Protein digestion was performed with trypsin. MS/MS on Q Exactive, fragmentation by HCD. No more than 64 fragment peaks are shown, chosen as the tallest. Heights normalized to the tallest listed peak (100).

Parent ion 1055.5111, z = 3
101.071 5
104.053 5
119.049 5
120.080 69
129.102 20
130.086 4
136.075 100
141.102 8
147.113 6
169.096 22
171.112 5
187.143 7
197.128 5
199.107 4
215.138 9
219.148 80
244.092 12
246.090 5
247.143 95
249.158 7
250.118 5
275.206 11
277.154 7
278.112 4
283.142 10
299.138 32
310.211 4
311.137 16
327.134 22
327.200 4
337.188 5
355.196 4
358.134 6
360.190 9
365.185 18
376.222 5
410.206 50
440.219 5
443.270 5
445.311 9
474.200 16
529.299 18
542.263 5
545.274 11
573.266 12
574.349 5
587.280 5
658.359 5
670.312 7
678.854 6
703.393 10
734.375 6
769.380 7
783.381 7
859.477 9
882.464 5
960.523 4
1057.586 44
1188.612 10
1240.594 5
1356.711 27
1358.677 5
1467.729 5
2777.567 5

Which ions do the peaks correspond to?
- 101.071: imm(Q)
- 104.053: imm(M)
- 120.080: imm(F)
- 129.102: y1-H2O
- 130.086: y1-NH3
- 136.075: imm(Y)
- 141.102: int PA-CO
- 147.113: y1
- 169.096: int PA
- 171.112: int GI
- 187.143: int IT-CO
- 197.128: int IT-H2O
- 199.107: int PT
- 215.138: int IT
- 219.148: a2
- 244.092: int NE
- 246.090: int MN
- 247.143: b2
- 249.158: int YI-CO
- 250.118: int NY-CO
- 275.206: y2
- 277.154: int YI
- 278.112: int NY
- 283.142: int FY-CO
- 299.138: int YY-CO
- 311.137: int FY
- 327.134: int YY
- 355.196: int PTGV
- 358.134: int NEN
- 410.206: b3
- 440.219: int YYI
- 445.311: y4
- 474.200: int FYY
- 529.299: y10²⁺
- 545.274: a4
- 573.266: b4
- 574.349: y5
- 587.280: int FYYI
- 678.854: y13²⁺
- 703.393: y6
- 734.375: y14-NH3²⁺
- 769.380: b6-H2O
- 859.477: y8
- 882.464: b7-H2O
- 960.523: y9
- 1057.586: y10
- 1188.612: y11
- 1356.711: y13
- 1467.729: y14-NH3

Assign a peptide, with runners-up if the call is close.
VFYYITLMNENYEQPAMPTGVEEGIKK (high, 99%)

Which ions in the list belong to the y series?
y1, y2, y4, y5, y6, y8, y9, y10, y11 and y13.

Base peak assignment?
Identity of m/z 136.075: imm(Y) - the immonium ion of tyrosine.

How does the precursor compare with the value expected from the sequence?
The calculated m/z is 1055.5155, so the error is -4.1 ppm.